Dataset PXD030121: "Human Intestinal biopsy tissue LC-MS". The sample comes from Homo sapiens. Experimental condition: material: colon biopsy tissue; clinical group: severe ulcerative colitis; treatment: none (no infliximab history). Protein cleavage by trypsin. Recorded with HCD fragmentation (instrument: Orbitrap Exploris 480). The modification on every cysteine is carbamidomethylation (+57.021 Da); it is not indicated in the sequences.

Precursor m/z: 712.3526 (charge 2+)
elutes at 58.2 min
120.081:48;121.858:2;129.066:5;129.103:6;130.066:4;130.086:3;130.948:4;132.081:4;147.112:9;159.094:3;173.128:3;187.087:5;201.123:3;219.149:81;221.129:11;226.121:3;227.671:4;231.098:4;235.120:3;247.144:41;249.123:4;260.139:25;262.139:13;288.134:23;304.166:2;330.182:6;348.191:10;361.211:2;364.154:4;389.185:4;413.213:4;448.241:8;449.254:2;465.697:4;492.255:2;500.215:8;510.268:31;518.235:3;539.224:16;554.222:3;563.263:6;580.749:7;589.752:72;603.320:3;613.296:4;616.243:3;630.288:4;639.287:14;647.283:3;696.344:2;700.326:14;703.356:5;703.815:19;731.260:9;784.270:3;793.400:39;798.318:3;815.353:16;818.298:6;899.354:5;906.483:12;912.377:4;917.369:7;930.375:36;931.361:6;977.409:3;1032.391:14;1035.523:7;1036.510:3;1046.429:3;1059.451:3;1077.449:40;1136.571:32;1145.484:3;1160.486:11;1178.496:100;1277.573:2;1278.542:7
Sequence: TWTELPWPHEK - confident
Modified residues: none
Formula: C68H94N16O18
Calculated mass: 1422.6932 Da
Matched intensity: 23%
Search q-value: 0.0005
Taxon: Homo sapiens
Observed mass: 1422.691 Da
Cleavage: one end was not made by the enzyme
Annotated peaks:
* 147.112 = y1
* 413.213 = y3
* 510.268 = y4
* 696.344 = y5
* 793.400 = y6
* 906.483 = y7
* 1035.523 = y8
* 1136.571 = y9
* 288.134 = b2
* 389.185 = b3
* 129.103 = y1-H2O
* 130.086 = y1-NH3
* 492.255 = y4-H2O
* 500.215 = b4-H2O
* 613.296 = b5-H2O
* 630.288 = b10-H2O²⁺
* 260.139 = a2
* 703.356 = p-H2O²⁺
* 159.094 = imm. W